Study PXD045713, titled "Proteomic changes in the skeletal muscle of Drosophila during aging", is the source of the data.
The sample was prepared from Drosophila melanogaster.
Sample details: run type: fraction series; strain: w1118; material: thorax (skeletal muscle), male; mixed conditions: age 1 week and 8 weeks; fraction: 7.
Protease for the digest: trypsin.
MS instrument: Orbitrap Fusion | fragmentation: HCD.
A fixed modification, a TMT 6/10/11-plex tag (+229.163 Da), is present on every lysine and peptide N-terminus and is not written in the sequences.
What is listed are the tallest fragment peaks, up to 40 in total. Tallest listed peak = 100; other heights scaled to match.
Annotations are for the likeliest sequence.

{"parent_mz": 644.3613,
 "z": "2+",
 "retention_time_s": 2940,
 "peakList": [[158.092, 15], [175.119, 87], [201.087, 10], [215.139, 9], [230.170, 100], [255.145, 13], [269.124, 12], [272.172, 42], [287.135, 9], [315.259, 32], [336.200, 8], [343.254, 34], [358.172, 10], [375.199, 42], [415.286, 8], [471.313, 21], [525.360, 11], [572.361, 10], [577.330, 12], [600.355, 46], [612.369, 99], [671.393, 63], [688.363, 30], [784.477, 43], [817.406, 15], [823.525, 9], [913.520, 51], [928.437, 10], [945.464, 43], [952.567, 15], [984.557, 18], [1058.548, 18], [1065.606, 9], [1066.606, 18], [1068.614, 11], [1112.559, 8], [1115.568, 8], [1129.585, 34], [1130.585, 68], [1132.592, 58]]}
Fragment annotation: y1 +R at 175.119; y3 +AE at 375.199; y6 +ALE at 688.363; y7 +E at 817.406; y8 +Q at 945.464; b1 +I at 343.254; b2 +Q at 471.313; b3 +E at 600.355; b4 +A at 671.393; b5 +L at 784.477; b6 +E at 913.520; b7 +A at 984.557; y1-17 at 158.092; y2-17 at 287.135; y3-17 at 358.172; y8-17 at 928.437; a1 at 315.259; a3 at 572.361; int(EA) at 201.087; whole tag at 230.170
Suggested sequence: IQEALEAER
Confidence: near certain
Mods: only the fixed ones
Elemental formula: C52[13C]4H95N14[15N]O19
Precursor mass error: +3.7 ppm
Bond coverage: 8 of 8
Precursor neutral mass: 1286.708 Da
Order not fixed by the main ion series: none